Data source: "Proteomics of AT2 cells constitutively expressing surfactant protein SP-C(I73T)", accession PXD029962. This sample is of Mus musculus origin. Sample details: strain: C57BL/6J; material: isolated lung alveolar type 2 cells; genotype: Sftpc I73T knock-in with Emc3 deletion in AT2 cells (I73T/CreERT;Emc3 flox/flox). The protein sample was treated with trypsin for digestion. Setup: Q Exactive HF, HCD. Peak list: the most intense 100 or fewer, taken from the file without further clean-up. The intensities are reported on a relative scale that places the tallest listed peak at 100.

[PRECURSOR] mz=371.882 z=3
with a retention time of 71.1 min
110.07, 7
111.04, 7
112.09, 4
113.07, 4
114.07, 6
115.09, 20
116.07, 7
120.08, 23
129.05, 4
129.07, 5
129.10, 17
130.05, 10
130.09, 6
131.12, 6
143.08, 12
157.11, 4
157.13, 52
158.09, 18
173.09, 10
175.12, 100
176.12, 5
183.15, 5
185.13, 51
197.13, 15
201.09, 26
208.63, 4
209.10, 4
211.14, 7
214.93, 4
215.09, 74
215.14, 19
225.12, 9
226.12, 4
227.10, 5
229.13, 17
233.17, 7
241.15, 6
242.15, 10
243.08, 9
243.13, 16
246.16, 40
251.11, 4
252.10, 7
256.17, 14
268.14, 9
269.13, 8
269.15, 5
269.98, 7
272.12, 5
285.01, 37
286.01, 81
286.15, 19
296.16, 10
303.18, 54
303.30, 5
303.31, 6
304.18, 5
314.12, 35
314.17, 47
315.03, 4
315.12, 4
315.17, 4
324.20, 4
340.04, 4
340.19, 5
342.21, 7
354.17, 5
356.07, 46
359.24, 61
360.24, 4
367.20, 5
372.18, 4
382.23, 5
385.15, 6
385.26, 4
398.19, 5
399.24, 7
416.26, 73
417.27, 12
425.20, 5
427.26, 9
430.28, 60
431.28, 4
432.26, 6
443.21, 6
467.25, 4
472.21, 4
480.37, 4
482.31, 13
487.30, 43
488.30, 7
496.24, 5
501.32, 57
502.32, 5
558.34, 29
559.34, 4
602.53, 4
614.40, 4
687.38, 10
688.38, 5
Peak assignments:
y1 +R 175.12
y2 +Q 303.18
y3 +L 416.26
y3++ 208.63
y4 +A 487.30
y5 +A 558.34
y6 +E 687.38
b2 +LA 185.13
b3 +E 314.17
b4 +L 427.26
y1-H2O 157.11
y1-NH3 158.09
y2-NH3 286.15
y3-NH3 399.24
b3-H2O 296.16
a2 157.13
internal AAL 256.17
internal EAA 272.12
internal ELE-H2O 354.17
internal ELE 372.18
internal AELE 443.21
immonium R-NH3 112.09
y1 iso1 176.12
y2 iso1 304.18
b3 iso1 315.17
y3 iso1 417.27
y4 iso1 488.30
y5 iso1 559.34
y6 iso1 688.38
What it could be:
- LAELEAALQR - very high
Mods: none
Backbone bonds with an ion: 8 of 9
Source protein: Keratin, type II cytoskeletal 8 (Krt8, P11679)
Location: 359-368
Organism: Mus musculus
Precursor neutral mass: 1112.624 Da
Residues whose order the peaks leave open: L1-A2